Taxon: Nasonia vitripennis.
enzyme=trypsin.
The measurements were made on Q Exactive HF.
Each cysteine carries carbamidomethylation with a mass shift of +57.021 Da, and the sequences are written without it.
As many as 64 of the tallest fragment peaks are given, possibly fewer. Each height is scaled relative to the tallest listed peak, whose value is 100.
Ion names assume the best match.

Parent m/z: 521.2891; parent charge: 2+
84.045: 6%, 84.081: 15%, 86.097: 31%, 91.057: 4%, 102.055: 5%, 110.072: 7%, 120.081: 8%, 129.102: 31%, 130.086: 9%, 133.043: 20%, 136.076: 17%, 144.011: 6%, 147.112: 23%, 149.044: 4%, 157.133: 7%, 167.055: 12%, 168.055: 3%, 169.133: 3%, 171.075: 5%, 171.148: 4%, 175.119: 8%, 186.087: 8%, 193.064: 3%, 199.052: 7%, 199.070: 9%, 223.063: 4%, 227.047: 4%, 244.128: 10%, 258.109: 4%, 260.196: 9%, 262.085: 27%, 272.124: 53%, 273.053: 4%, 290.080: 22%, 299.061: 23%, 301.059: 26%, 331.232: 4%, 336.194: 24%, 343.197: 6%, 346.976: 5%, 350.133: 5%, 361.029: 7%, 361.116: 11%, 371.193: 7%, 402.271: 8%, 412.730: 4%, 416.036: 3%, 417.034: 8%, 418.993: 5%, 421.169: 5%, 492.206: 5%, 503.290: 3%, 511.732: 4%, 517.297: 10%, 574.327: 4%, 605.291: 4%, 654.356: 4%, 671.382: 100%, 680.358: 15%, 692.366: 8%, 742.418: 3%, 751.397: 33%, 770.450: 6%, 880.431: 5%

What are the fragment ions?
84.045 is imm(Q-NH3), 86.097 is imm(L/I), 175.119 is y1, 244.128 is a3, 272.124 is b3, 336.194 is y6^2+, 343.197 is a4, 371.193 is b4, 503.290 is y4, 574.327 is y5, 654.356 is y6-NH3, 671.382 is y6, 770.450 is y7

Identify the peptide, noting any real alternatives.
#1 GDVVPASQIR (confidence 0.99)
Probably co-isolated: CEAYDAALK, 2+, precursor 520.74. Ions: 147.112 is y1, 260.196 is y2, 290.080 is b2, 331.232 is y3, 361.116 is b3, 402.271 is y4, 517.297 is y5, 680.358 is y6, 751.397 is y7